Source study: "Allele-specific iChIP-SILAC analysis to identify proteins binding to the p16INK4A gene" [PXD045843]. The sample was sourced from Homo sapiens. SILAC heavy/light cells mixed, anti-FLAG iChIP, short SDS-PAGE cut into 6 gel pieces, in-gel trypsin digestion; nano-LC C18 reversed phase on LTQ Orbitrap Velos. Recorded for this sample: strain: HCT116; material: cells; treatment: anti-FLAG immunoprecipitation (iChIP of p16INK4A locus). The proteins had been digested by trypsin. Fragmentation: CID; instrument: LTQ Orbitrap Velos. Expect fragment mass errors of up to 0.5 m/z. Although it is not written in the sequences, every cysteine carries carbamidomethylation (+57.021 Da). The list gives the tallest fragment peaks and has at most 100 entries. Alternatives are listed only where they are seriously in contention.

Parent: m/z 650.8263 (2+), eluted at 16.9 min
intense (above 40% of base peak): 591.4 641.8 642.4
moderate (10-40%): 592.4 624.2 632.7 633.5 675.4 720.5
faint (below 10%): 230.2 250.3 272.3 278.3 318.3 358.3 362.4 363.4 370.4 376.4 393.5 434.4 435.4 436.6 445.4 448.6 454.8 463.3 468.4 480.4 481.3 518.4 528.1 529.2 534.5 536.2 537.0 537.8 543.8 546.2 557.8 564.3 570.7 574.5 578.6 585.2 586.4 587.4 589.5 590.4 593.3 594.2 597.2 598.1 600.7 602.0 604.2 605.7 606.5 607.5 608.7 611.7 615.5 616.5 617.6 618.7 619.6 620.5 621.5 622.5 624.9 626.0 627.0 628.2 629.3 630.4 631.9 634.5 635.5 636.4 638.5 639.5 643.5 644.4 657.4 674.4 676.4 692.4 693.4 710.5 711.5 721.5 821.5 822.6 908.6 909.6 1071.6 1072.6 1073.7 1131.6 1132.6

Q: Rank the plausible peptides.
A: QTYSTEPNNLK[Label:13C(6)]
Posterior probability: 99%

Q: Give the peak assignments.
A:
mz,ion
641.8,precursor-H2O^2
591.4,y5
720.5,y6
592.4,y5 iso1
908.6,y8
821.5,y7
1071.6,y9
693.4,b6-NH3
463.3,b4-NH3
909.6,y8 iso1
721.5,y6 iso1
1072.6,y9 iso1
822.6,y7 iso1
692.4,b6-H2O
564.3,b5-NH3
362.4,y3-H2O